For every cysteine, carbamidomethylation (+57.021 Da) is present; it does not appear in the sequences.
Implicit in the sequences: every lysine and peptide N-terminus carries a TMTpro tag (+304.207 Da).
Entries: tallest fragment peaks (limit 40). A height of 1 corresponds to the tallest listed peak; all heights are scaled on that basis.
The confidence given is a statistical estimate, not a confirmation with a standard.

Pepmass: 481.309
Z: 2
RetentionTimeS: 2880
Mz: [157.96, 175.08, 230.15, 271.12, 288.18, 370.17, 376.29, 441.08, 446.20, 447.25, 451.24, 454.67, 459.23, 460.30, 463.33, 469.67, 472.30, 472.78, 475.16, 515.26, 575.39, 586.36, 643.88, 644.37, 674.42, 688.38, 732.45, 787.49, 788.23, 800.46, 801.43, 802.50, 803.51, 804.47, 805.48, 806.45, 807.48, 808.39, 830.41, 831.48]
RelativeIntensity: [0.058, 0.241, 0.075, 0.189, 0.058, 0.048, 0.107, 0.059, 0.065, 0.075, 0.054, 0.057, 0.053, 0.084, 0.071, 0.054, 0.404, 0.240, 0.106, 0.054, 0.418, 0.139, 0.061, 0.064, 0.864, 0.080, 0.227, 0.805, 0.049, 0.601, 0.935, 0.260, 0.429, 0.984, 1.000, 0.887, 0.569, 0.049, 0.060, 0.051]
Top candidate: AAGAVLR
Estimated probability: 95%
Modifications: only the fixed ones
Calculated mass: 960.6041 Da
Matched intensity: 32%
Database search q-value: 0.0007
Neutral mass: 960.603 Da
Order taken from the database: G3-A4
Marked peaks: 175.08 [y1+]; 288.18 [y2+]; 515.26 [y5+]; 586.36 [y6+]; 376.29 [b1+]; 447.25 [b2+]; 575.39 [b4+]; 674.42 [b5+]; 787.49 [b6+]; 271.12 [y2-NH3+]; 370.17 [y3-NH3+]; 472.30 [precursor-H2O++]

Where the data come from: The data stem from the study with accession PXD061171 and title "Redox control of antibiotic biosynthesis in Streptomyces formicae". Species of origin: Streptomyces formicae. Recorded for this sample: material: whole-cell biomass; medium: SFM agar; time: 5 days growth. Cleaved with trypsin. Instrument and fragmentation method: Orbitrap Eclipse, CID. Expect fragment mass errors of up to 0.5 m/z.